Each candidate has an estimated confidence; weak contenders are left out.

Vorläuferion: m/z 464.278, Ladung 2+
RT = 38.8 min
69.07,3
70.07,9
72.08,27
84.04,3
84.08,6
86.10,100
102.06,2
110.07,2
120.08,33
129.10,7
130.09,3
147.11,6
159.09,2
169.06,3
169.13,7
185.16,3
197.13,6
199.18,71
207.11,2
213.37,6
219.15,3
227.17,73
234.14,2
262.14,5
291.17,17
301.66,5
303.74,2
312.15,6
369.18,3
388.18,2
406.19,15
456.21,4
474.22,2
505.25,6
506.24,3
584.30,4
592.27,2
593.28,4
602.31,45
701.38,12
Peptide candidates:
  ILVPVDGSK	99%
Modifications: none | Elemental formula: C42H74N10O13 | Calculated monoisotopic mass: 926.5437 Da | Matched intensity: 83% | Bonds covered: 6 of 8 | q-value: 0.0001 | Protein: Universal stress protein UspA (FTRO_0040140, A0A3F3HEM5) | Residues: 8-16 | Taxon: Fructobacillus tropaeoli | Observed mass: 926.541 Da | Residues the ladder does not order: P4-V5
Peak annotations:
y1: 147.11
y2: 234.14
y3: 291.17
y4: 406.19
y6: 602.31
y6²⁺: 301.66
y7: 701.38
b2: 227.17
y1-H2O: 129.10
y1-NH3: 130.09
y4-H2O: 388.18
y6-H2O: 584.30
a2: 199.18
int VP-CO: 169.13
int VP: 197.13
int PVD: 312.15
int PVDG: 369.18
int PVDGS: 456.21
imm(P): 70.07
imm(V): 72.08
imm(K-NH3): 84.08
imm(L/I): 86.10

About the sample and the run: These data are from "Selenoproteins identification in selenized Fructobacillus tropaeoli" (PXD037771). The analysed material came from Fructobacillus tropaeoli. Sample conditions: strain: CRL 2034; material: cell-free extract; medium: MRSf; time: 24 h growth; extract: size-exclusion chromatography selenium peak fraction, trypsin digest. Digestion enzyme: trypsin. Note that the data were acquired on Q Exactive HF with HCD fragmentation.